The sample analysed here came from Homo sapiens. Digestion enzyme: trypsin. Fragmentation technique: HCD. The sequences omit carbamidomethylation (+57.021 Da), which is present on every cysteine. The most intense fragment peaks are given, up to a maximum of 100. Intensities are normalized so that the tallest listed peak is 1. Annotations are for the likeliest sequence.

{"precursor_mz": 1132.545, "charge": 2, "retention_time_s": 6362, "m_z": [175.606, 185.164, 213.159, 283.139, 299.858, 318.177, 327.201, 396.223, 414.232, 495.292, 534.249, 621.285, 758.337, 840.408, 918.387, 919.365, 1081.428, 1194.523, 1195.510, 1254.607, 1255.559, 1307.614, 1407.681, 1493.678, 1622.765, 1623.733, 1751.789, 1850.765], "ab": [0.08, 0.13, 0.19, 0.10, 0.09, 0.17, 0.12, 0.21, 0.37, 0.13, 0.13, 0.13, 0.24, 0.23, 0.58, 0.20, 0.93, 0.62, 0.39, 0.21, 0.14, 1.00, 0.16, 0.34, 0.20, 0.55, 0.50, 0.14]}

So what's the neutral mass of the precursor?
2263.075 Da = 2 × (m/z − 1.00728).

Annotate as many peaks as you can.
  318.177 y3 +GNK
  534.249 y5 +SE
  621.285 y6 +S
  758.337 y7 +H
  918.387 y8 +C
  1081.428 y9 +Y
  1194.523 y10 +L
  1307.614 y11 +L
  1493.678 y13 +SV
  1622.765 y14 +E
  1751.789 y15 +E
  213.159 b2 +VI
  327.201 b3 +N
  414.232 b4 +S
  396.223 b4-H2O
  495.292 b5-H2O
  840.408 b8-H2O
  185.164 a2

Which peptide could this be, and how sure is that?
  VINSVEESVLLYCHSSEGNK (confidence 99%)

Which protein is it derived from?
E3 SUMO-protein ligase ZNF451 (ZNF451, Q9Y4E5), residues 390 to 409.

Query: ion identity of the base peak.
Assignment for m/z 1307.614: y11, i.e. the last 11 residues (LLYCHSSEGNK), charge 1+.

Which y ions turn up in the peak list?
y3, y5, y6, y7, y8, y9, y10, y11, y13, y14 and y15.